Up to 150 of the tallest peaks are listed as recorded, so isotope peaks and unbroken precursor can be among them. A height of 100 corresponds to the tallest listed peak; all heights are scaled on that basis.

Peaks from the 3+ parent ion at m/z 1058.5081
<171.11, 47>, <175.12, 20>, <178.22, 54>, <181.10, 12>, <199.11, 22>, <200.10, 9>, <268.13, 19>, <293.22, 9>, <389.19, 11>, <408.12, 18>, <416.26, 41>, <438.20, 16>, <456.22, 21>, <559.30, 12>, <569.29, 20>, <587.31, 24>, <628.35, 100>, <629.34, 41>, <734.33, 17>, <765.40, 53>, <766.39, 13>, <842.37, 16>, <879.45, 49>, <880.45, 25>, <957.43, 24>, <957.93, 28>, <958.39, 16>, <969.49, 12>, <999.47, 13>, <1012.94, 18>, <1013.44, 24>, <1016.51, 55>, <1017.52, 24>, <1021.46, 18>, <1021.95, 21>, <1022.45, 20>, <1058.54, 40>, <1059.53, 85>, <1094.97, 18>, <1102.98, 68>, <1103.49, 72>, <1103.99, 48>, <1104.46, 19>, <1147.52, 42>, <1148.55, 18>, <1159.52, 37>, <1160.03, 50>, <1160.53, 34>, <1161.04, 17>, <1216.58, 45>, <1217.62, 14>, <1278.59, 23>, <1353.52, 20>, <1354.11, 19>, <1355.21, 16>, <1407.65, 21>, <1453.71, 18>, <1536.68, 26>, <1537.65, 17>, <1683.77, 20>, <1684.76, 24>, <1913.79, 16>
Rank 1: LGVPTSSTLLYQTEFEEMMHNHPDQLR (99%)
PTMs: none
Molecular formula: C138H213N37O45S2
Precursor error: +2.1 ppm
Bonds covered: 15 of 26
Observed mass: 3172.502 Da
Annotation:
b2: 171.11
y1: 175.12
internal PT-H2O: 181.10
internal PT: 199.11
y3: 416.26
internal PTSSTL: 587.31
y5: 628.35
y6: 765.40
y13^2+: 842.37
y7: 879.45
y7 iso1: 880.45
y15^2+: 957.43
y15^2+ iso1: 957.93
y8-NH3: 999.47
y16-NH3^2+: 1012.94
y8: 1016.51
y8 iso1: 1017.52
y16^2+: 1021.46
y17^2+: 1102.98
y17^2+ iso1: 1103.49
y17^2+ iso2: 1103.99
y18^2+: 1159.52
y18^2+ iso1: 1160.03
y18^2+ iso2: 1160.53
y18^2+ iso3: 1161.04
y10: 1278.59
y11: 1407.65
y12: 1536.68
y13: 1683.77
y13 iso1: 1684.76

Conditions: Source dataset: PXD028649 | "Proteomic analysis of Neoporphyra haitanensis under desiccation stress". Organism(s): Pyropia haitanensis. Proteolysis: trypsin. These are HCD spectra acquired on Orbitrap Fusion Lumos.